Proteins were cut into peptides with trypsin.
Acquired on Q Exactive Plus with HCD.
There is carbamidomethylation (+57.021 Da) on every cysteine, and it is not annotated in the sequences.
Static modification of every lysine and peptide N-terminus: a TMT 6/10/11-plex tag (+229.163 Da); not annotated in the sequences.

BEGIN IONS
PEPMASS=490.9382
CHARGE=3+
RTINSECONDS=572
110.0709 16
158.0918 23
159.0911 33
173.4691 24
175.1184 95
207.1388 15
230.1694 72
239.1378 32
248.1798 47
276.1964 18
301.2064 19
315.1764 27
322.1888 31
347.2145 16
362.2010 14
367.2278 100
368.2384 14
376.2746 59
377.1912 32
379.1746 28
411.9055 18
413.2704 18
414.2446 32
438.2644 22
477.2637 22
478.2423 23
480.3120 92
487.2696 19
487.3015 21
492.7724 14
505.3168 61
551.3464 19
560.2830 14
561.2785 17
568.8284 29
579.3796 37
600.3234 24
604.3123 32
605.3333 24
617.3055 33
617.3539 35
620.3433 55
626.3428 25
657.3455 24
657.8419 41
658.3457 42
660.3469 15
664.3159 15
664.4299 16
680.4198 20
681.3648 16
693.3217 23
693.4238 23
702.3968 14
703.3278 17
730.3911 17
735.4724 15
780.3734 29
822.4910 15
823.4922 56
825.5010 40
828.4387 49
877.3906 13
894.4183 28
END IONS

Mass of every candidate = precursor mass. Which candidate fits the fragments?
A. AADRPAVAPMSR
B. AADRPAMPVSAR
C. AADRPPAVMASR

Option A: AADRPAVAPMSR.

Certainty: very high, 99%
Ion assignments: {"175.1184": "y1+", "561.2785": "y5+", "660.3469": "y6+", "828.4387": "y8+", "492.7724": "y9++", "301.2064": "b1+", "487.2696": "b3+", "322.1888": "b4++", "605.3333": "b10++", "158.0918": "y1-NH3+", "626.3428": "b4-NH3+", "362.2010": "b5-NH3++", "230.1694": "tag ion"}
Probably mixed in: AHILAAR/2 at m/z 490.81, with b2+ 438.2644, b3+ 551.3464, b4+ 664.4299, y6+ 680.4198, b5+ 735.4724